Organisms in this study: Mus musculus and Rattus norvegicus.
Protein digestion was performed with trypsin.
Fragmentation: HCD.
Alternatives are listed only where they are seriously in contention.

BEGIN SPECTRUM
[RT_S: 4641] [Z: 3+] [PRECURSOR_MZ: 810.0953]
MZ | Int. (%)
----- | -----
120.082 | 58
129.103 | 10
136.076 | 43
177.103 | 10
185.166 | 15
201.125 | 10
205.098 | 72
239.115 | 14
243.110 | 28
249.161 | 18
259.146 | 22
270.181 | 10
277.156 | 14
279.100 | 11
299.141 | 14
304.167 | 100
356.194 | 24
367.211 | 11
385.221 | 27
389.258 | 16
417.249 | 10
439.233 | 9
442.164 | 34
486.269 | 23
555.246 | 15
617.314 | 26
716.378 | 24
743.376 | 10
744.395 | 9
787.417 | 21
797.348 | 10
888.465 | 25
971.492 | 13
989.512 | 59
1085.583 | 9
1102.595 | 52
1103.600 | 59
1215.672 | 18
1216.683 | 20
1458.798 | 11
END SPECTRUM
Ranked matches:
  FGVIYYDINQIITTAVMTHTK (prob. 99%)
Modified residues: none | Molecular formula: C112H174N26O32S | Calculated monoisotopic mass: 2427.2508 Da | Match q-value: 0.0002
Fragment annotation: 385.221 [y3], 486.269 [y4], 617.314 [y5], 716.378 [y6], 787.417 [y7], 888.465 [y8], 989.512 [y9], 1102.595 [y10], 1215.672 [y11], 205.098 [b2], 304.167 [b3], 417.249 [b4], 743.376 [b6], 971.492 [b8], 129.103 [y1-H2O], 367.211 [y3-H2O], 177.103 [a2], 389.258 [a4], 239.115 [int TH], 243.110 [int NQ], 249.161 [int IY-CO], 270.181 [int GVI], 277.156 [int IY], 279.100 [int YD], 356.194 [int INQ], 442.164 [int YYD], 555.246 [int IYYD], 120.082 [immonium F], 136.076 [immonium Y], 1103.600 [y10 iso1], 1216.683 [y11 iso1]